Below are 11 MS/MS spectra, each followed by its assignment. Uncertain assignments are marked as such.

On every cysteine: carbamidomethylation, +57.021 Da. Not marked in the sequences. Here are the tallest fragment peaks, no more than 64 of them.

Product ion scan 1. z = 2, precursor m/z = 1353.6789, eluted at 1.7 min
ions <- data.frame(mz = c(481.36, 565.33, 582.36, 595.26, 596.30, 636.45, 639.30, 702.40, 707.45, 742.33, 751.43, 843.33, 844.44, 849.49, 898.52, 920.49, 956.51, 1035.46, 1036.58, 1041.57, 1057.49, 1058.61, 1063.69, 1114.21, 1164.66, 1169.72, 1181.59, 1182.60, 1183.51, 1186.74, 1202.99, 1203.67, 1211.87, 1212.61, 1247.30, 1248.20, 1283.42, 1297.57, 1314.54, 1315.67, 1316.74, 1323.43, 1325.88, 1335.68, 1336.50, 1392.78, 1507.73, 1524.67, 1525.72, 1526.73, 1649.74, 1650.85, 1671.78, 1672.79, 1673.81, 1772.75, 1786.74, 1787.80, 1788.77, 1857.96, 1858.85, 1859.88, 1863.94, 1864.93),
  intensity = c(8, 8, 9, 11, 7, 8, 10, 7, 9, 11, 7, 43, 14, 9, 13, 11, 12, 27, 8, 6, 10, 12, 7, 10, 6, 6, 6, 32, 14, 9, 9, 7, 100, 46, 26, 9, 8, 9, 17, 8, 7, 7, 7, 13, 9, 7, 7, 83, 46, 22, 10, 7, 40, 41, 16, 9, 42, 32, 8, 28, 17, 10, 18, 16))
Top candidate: AAAAPVTGPLADFPIQETITFDDFAK (0.99)
Fragment ions:
| m/z | ion |
|---|---|
| 595.26 | y5 |
| 742.33 | y6 +F |
| 843.33 | y7 +T |
| 956.51 | y8 +I |
| 1057.49 | y9 +T |
| 1314.54 | y11 +QE |
| 1524.67 | y13 +PI |
| 1671.78 | y14 +F |
| 1786.74 | y15 +D |
| 1857.96 | y16 +A |
| 1211.87 | y22++ |
| 1247.30 | y23++ +A |
| 481.36 | b6 |
| 582.36 | b7 +T |
| 639.30 | b8 +G |
| 849.49 | b10 +PL |
| 920.49 | b11 +A |
| 1035.46 | b12 +D |
| 1182.60 | b13 +F |
| 1392.78 | b15 +PI |
| 1649.74 | b17 +QE |
| 1863.94 | b19 +TI |
| 1297.57 | y11-NH3 |
| 1507.73 | y13-NH3 |
| 565.33 | b7-NH3 |
| 1164.66 | b13-H2O |
| 844.44 | y7 M+1 |
| 1036.58 | b12 M+1 |
| 1183.51 | b13 M+1 |
| 1315.67 | y11 M+1 |
| 1525.72 | y13 M+1 |
| 1650.85 | b17 M+1 |
| 1672.79 | y14 M+1 |
| 1787.80 | y15 M+1 |
| 1858.85 | y16 M+1 |
| 1864.93 | b19 M+1 |

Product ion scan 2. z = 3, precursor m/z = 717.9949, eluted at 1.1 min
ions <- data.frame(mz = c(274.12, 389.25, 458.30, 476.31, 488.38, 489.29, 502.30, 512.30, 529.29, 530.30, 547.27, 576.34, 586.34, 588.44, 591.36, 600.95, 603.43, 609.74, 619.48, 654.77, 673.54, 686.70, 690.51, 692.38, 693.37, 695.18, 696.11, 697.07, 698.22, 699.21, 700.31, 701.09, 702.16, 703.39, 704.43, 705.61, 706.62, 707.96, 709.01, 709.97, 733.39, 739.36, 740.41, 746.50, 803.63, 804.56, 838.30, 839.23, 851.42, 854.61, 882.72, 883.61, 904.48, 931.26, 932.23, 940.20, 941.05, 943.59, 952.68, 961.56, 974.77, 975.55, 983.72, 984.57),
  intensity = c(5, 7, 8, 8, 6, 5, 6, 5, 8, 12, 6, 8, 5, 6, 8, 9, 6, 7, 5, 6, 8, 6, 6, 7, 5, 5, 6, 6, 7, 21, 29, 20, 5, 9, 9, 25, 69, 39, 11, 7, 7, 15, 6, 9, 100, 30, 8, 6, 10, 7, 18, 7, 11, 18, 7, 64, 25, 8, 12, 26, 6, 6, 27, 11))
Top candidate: WSDGTPVTAHDFVYSWQR (0.99)
Fragment ions:
| m/z | ion |
|---|---|
| 576.34 | y4 |
| 739.36 | y5 +Y |
| 838.30 | y6 +V |
| 619.48 | y9++ +HDF |
| 654.77 | y10++ +A |
| 705.61 | y11++ +T |
| 803.63 | y13++ +PV |
| 882.72 | y15++ +GT |
| 940.20 | y16++ +D |
| 983.72 | y17++ +S |
| 274.12 | b2 +WS |
| 389.25 | b3 +D |
| 547.27 | b5 +GT |
| 458.30 | b9++ |
| 529.29 | b5-H2O |
| 740.41 | y5 M+1 |

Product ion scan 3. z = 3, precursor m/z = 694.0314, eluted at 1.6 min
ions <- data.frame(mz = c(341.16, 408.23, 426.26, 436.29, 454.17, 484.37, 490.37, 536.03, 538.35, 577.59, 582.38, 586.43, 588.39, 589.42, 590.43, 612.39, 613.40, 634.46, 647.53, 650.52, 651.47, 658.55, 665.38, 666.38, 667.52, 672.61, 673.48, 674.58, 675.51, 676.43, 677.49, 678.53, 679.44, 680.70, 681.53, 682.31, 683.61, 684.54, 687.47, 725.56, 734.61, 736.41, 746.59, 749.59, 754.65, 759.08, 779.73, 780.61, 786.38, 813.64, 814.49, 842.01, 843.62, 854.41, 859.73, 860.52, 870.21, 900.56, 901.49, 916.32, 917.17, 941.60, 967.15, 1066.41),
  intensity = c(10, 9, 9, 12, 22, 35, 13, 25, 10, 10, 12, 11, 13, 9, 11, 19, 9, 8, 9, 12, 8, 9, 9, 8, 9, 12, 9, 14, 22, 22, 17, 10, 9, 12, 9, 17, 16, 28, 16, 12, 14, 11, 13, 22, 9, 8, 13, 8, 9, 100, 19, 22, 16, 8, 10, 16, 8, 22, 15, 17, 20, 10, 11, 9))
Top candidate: GPMSSLYGSDALGGVVNIITK selected as M+1 (0.45); M(+15.99)GPPPRANGSGAAGGVVNIITK (0.45)
Different peptides fit this precursor.
Fragment ions, assuming the first:
| m/z | ion |
|---|---|
| 588.39 | y5 |
| 687.47 | y6 +V |
| 786.38 | y7 +V |
| 843.62 | y8 +G |
| 900.56 | y9 +G |
| 672.61 | y14++ |
| 736.41 | b7 |
| 1066.41 | b11 |
| 590.43 | b12++ +L |
| 647.53 | b14++ +GG |
| 746.59 | b16++ +VV |
| 967.15 | b20++ |
| 901.49 | y9 M+1 |

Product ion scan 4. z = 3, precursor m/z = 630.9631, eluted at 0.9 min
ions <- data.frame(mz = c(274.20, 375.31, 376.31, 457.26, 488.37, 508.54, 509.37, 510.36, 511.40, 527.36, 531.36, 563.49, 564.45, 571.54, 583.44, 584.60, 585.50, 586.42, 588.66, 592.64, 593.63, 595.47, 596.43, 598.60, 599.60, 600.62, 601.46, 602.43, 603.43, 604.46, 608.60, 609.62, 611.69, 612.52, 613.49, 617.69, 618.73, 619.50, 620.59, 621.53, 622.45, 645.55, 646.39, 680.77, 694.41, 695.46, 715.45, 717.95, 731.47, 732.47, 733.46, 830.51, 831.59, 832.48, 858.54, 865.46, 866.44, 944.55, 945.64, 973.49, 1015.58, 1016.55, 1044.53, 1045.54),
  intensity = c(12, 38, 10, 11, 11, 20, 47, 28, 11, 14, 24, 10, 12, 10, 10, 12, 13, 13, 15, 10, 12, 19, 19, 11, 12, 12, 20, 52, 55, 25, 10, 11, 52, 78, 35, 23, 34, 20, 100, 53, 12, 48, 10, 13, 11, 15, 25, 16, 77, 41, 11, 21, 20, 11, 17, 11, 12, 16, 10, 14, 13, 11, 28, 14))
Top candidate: IDVEGSNEM(+15.99)GQLAENLR (0.90)
Fragment ions:
| m/z | ion |
|---|---|
| 531.36 | y4 |
| 602.43 | y5 +A |
| 717.95 | y13++ |
| 457.26 | b4 |
| 601.46 | b6 +GS |
| 645.55 | b12++ |
| 973.49 | b9-H2O |
| 715.45 | y6 or b7 |

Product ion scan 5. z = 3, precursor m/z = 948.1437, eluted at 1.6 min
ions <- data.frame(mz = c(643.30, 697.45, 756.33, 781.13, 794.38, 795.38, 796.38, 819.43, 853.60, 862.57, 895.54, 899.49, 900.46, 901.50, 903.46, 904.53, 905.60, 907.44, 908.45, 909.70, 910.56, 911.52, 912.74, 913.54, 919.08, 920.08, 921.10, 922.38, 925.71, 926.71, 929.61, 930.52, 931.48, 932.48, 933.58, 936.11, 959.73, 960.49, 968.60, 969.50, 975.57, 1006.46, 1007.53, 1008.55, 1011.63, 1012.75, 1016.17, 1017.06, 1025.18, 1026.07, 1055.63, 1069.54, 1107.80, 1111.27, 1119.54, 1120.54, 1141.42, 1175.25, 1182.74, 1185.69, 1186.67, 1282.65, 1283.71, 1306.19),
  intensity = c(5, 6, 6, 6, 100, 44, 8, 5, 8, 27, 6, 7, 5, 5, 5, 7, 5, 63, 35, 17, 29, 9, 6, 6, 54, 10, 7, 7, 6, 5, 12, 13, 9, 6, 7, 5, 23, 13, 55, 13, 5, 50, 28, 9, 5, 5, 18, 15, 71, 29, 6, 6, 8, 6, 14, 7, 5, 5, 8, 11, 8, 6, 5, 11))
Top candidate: NTTGVGVNRPGCFAEYLVIPAFNAFK (0.90)
Fragment ions:
| m/z | ion |
|---|---|
| 697.45 | y6 |
| 794.38 | y7 +P |
| 907.44 | y8 +I |
| 1006.46 | y9 +V |
| 1119.54 | y10 +L |
| 1282.65 | y11 +Y |
| 895.54 | y15++ |
| 1185.69 | y21++ |
| 899.49 | b9 |
| 862.57 | b16++ |
| 919.08 | b17++ +L |
| 968.60 | b18++ +V |
| 1025.18 | b19++ +I |
| 1182.74 | b22++ +PAF |
| 1016.17 | b19-H2O++ |
| 795.38 | y7 M+1 |
| 900.46 | b9 M+1 |
| 908.45 | y8 M+1 |
| 1007.53 | y9 M+1 |
| 1120.54 | y10 M+1 |
| 1283.71 | y11 M+1 |

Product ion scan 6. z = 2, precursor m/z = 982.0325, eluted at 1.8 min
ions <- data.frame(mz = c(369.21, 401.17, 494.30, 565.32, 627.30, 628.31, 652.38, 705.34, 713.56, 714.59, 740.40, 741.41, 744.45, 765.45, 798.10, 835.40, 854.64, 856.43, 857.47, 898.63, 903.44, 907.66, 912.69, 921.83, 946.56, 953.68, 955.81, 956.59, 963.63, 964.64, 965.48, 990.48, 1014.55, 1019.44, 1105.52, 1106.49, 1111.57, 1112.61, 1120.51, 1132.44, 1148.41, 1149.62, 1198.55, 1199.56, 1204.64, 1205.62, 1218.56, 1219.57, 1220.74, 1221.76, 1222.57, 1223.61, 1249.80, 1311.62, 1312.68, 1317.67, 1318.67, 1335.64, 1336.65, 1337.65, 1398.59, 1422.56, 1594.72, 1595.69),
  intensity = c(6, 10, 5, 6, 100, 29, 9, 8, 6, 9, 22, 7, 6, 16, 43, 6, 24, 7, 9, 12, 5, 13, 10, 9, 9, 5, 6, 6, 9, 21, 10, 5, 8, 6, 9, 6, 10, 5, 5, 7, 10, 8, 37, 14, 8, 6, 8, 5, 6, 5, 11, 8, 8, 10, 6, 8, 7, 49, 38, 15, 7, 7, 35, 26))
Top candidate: AAILPDAISFEQAAASFLK (0.90)
Fragment ions:
| m/z | ion |
|---|---|
| 494.30 | y4 |
| 565.32 | y5 +A |
| 835.40 | y8 +QAA |
| 964.64 | y9 +E |
| 1111.57 | y10 +F |
| 1198.55 | y11 +S |
| 1311.62 | y12 +I |
| 1594.72 | y15 +PDA |
| 798.10 | y15++ |
| 854.64 | y16++ +L |
| 369.21 | b4 |
| 652.38 | b7 +PDA |
| 765.45 | b8 +I |
| 1398.59 | b14 |
| 740.40 | y14-H2O++ |
| 946.56 | y18++ or y9-H2O |
| 965.48 | y9 M+1 |
| 1112.61 | y10 M+1 |
| 1199.56 | y11 M+1 |
| 1312.68 | y12 M+1 |
| 1595.69 | y15 M+1 |

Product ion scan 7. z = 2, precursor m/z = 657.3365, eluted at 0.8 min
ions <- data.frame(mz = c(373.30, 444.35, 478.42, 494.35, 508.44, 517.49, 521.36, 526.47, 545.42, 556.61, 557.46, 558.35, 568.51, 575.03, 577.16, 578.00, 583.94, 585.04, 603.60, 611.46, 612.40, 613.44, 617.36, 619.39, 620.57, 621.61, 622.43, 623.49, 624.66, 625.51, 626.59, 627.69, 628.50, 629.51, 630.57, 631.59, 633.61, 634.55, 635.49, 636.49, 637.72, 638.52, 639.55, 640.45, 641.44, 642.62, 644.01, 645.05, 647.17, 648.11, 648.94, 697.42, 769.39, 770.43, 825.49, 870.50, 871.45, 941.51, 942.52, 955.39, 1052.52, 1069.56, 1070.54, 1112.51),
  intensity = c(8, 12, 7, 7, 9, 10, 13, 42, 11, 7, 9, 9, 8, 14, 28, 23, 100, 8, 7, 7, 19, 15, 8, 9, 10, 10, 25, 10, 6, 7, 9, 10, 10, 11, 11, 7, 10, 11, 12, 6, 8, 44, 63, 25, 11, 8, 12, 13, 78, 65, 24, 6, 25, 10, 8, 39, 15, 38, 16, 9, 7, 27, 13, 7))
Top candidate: FPQATFTSTSVK (0.99)
Fragment ions:
| m/z | ion |
|---|---|
| 521.36 | y5 |
| 622.43 | y6 +T |
| 769.39 | y7 +F |
| 870.50 | y8 +T |
| 941.51 | y9 +A |
| 1069.56 | y10 +Q |
| 583.94 | y11++ +P |
| 373.30 | b3 +FPQ |
| 444.35 | b4 +A |
| 545.42 | b5 +T |
| 1052.52 | y10-NH3 |
| 526.47 | y10-H2O++ |
| 623.49 | y6 M+1 |
| 770.43 | y7 M+1 |
| 871.45 | y8 M+1 |
| 942.52 | y9 M+1 |
| 1070.54 | y10 M+1 |

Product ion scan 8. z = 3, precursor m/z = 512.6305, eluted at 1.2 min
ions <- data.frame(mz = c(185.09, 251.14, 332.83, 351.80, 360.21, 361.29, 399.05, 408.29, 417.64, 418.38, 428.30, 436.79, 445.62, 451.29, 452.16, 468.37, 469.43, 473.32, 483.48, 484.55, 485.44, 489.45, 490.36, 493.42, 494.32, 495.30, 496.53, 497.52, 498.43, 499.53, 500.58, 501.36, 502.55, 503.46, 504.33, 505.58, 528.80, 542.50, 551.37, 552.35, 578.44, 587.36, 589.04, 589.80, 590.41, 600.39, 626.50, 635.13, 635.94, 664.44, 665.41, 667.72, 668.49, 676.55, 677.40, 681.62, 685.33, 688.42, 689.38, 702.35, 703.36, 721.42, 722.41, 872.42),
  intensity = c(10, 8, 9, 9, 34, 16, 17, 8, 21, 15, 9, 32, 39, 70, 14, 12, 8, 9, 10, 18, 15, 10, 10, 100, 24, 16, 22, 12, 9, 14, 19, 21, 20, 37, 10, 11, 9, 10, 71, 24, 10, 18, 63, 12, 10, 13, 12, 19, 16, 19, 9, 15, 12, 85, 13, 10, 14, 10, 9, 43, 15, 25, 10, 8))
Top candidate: IAPVAVLGIDNINAR (0.99)
Fragment ions:
| m/z | ion |
|---|---|
| 360.21 | y3 +NAR |
| 473.32 | y4 +I |
| 587.36 | y5 +N |
| 702.35 | y6 +D |
| 408.29 | y7++ +I |
| 872.42 | y8 +G |
| 436.79 | y8++ |
| 493.42 | y9++ +L |
| 578.44 | y11++ +AV |
| 676.55 | y13++ +PV |
| 185.09 | b2 +IA |
| 551.37 | b6 |
| 664.44 | b7 +L |
| 332.83 | b7++ |
| 721.42 | b8 +G |
| 589.04 | b12++ |
| 681.62 | b14++ +NA |
| 685.33 | y6-NH3 |
| 552.35 | b6 M+1 |
| 665.41 | b7 M+1 |
| 703.36 | y6 M+1 |
| 722.41 | b8 M+1 |

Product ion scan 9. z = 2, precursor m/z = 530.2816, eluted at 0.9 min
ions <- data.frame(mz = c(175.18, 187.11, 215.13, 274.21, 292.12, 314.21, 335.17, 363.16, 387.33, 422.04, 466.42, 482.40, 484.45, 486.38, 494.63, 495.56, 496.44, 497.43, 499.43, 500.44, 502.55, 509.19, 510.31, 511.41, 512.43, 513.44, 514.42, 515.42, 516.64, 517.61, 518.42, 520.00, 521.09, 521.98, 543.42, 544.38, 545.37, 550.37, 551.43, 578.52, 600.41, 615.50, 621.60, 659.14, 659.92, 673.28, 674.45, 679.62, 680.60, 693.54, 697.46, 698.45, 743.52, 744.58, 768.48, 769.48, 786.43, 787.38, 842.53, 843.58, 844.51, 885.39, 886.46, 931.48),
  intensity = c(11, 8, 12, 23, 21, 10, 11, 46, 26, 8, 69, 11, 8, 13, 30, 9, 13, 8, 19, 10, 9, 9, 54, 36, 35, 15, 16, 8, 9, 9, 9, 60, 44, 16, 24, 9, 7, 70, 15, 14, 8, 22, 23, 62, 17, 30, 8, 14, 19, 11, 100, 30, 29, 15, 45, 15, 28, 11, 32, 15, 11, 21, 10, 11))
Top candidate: GAYAFYIVR (0.99)
Fragment ions:
| m/z | ion |
|---|---|
| 175.18 | y1 +R |
| 274.21 | y2 +V |
| 387.33 | y3 +I |
| 550.37 | y4 +Y |
| 697.46 | y5 +F |
| 768.48 | y6 +A |
| 931.48 | y7 +Y |
| 466.42 | y7++ |
| 292.12 | b3 +GAY |
| 363.16 | b4 +A |
| 510.31 | b5 +F |
| 673.28 | b6 +Y |
| 786.43 | b7 +I |
| 885.39 | b8 +V |
| 335.17 | a4 |
| 551.43 | y4 M+1 |
| 674.45 | b6 M+1 |
| 698.45 | y5 M+1 |
| 769.48 | y6 M+1 |
| 787.38 | b7 M+1 |
| 886.46 | b8 M+1 |

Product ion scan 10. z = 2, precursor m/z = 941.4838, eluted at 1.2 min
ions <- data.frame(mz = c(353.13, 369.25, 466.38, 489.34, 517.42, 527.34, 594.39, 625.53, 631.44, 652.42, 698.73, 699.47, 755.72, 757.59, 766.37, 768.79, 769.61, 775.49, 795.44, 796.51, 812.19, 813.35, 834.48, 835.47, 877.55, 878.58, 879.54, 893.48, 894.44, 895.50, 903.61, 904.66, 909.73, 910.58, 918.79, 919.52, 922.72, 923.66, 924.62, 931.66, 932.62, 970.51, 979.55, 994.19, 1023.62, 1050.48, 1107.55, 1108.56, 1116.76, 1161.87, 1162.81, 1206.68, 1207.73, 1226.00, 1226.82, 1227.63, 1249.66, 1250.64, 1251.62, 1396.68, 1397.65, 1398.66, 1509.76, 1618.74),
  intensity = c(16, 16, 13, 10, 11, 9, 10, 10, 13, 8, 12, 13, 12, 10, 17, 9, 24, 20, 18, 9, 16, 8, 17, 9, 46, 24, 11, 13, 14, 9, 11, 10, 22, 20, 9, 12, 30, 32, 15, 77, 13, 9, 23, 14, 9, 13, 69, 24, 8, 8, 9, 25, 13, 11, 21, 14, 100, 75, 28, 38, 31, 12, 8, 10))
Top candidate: ALGAYSLVGANVNYDINK (0.90)
Fragment ions:
| m/z | ion |
|---|---|
| 489.34 | y4 |
| 652.42 | y5 +Y |
| 766.37 | y6 +N |
| 979.55 | y8 +NV |
| 1050.48 | y9 +A |
| 1107.55 | y10 +G |
| 1206.68 | y11 +V |
| 775.49 | b8 |
| 903.61 | b10 +GA |
| 1116.76 | b12 +NV |
| 1108.56 | y10 M+1 |
| 1207.73 | y11 M+1 |

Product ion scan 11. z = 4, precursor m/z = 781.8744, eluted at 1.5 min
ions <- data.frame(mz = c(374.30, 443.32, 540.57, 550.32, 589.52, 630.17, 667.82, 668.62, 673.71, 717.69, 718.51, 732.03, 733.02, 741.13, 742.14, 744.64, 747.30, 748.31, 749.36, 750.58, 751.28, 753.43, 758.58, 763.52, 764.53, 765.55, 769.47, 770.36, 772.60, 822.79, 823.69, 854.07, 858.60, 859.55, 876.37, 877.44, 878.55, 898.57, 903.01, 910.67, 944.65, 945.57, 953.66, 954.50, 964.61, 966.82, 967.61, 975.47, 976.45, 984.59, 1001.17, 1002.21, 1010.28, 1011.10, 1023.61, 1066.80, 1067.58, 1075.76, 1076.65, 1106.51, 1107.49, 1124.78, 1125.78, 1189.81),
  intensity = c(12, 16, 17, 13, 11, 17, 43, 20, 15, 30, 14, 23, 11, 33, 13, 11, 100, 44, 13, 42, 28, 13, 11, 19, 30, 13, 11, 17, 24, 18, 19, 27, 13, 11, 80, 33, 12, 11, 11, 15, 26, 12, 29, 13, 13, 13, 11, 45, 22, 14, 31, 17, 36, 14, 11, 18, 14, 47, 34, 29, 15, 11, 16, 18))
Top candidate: LIDYGFHAPTMSFPVAGTLMVEPTESEGK (0.90)
Fragment ions:
| m/z | ion |
|---|---|
| 747.30 | y7 |
| 374.30 | y7++ |
| 876.37 | y8 +E |
| 975.47 | y9 +V |
| 1106.51 | y10 +M |
| 822.79 | y16++ |
| 741.13 | b13++ |
| 903.01 | b17++ |
| 953.66 | b18++ +T |
| 1010.28 | b19++ +L |
| 1075.76 | b20++ +M |
| 1189.81 | b22++ +VE |
| 944.65 | b18-H2O++ |
| 1001.17 | b19-H2O++ |
| 748.31 | y7 M+1 |
| 877.44 | y8 M+1 |
| 976.45 | y9 M+1 |
| 1107.49 | y10 M+1 |

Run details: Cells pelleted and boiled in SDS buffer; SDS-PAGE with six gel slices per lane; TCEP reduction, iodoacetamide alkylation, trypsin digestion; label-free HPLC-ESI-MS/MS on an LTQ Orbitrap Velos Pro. Cleaved with trypsin. Mass spectrometer used: LTQ Orbitrap Velos. Fragments were measured at unit resolution, so match them within 0.5 m/z.